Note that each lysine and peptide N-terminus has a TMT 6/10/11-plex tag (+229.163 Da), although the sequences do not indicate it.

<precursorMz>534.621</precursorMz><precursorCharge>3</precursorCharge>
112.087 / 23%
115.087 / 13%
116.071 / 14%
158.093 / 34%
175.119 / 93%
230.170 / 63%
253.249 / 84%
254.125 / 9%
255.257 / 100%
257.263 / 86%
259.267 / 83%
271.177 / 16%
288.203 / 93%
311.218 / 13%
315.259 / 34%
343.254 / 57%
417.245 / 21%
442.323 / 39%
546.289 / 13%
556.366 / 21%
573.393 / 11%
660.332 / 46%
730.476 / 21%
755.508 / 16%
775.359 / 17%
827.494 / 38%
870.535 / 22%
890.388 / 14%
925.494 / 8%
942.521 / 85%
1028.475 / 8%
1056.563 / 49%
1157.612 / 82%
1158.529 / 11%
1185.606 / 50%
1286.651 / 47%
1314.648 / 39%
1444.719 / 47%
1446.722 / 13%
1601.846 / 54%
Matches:
#1 LVNRDDNEELR (prob. 99%)
Mods: only the fixed ones
Bonds covered: 10 of 10
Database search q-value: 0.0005
Neutral mass: 1600.841 Da
Residues the ladder does not order: none
Fragment annotation:
112.09: imm R-NH3
158.09: y1-NH3
175.12: y1
230.17: whole tag
271.18: y2-NH3
288.20: y2
315.26: a1
343.25: b1
417.25: y3
442.32: b2
546.29: y4
556.37: b3
660.33: y5
775.36: y6
827.49: b5
890.39: y7
925.49: b6-NH3
942.52: b6
1028.48: y8-H2O
1056.56: b7
1157.61: a8
1185.61: b8
1286.65: a9
1314.65: b9
1601.85: parent

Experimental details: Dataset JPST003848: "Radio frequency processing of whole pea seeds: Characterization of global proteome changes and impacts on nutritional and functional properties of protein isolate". The sample analysed here came from Lathyrus oleraceus subsp. oleraceus. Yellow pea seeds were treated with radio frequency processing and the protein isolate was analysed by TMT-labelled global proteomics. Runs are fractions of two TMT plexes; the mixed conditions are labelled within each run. Experimental condition: material: seed protein isolate. Digestion was done with trypsin. Acquisition instrument: Q Exactive.